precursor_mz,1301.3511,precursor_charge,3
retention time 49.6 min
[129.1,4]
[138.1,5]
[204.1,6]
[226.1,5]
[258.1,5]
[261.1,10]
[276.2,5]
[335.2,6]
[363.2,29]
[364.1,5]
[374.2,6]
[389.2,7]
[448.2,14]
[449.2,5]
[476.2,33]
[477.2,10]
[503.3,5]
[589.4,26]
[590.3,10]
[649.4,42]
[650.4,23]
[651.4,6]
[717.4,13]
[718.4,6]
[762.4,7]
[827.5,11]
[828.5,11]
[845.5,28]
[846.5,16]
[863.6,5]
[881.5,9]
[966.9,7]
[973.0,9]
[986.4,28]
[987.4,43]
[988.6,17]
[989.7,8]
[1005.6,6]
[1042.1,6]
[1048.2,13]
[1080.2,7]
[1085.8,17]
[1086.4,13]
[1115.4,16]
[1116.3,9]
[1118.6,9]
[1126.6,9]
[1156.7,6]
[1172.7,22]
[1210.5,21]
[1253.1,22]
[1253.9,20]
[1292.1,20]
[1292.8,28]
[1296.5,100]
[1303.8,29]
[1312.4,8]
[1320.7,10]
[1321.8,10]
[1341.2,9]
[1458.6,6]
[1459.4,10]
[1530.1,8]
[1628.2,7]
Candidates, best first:
1) [-17.0265]-QNHILKQPALGHPGQRPDKEPNLAYEPQLPYIEK [0.90]
Modifications: cyclisation to pyroglutamate on the N-terminus
Chemical formula: C177H273N49O51
Mass error: +1.0 ppm
Matched intensity: 49%
Bonds covered: 15 of 33
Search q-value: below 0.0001
Source protein: Tight junction protein 1 (Tjp1, P39447)
Protein positions: 1015-1048
Taxon: Mus musculus
Measured neutral mass: 3901.031 Da
Order not shown by the fragments: Q1-N2, P8-L10, G11-H12, P13-D18, K19-A24, Y25-E26, P27-Q28, P30-Y31, E33-K34
Fragment ions: y1-H2O at 129.1 | b2 at 226.1 | y2-H2O at 258.1 | y2 at 276.2 | a3 at 335.2 | b3 at 363.2 | b3 13C at 364.1 | y3 at 389.2 | a4 at 448.2 | b4 at 476.2 | b4 13C at 477.2 | b5 at 589.4 | b5 13C at 590.3 | y5 at 649.4 | y5 13C at 650.4 | b6 at 717.4 | b6 13C at 718.4 | y6 at 762.4 | b7-H2O at 827.5 | b7-NH3 at 828.5 | b7 at 845.5 | b7 13C at 846.5 | b18++ at 986.4 | y8 or y26+++ at 987.4 | b10 at 1126.6 | y22++ at 1292.1 | b24++ at 1312.4 | b12 at 1320.7 | b12 13C at 1321.8 | b26++ at 1458.6

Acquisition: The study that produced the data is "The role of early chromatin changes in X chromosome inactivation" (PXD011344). Source species: Mus musculus. Conditions of this sample: strain: TX1072 female embryonic stem cell line or derived clone; material: embryonic stem cell nuclear extract; extract: anti-FLAG immunoprecipitation, on-bead digest. The digestion used trypsin. Data were collected with HCD fragmentation on Orbitrap Fusion. The fragment scans are low resolution (about ±0.5 m/z).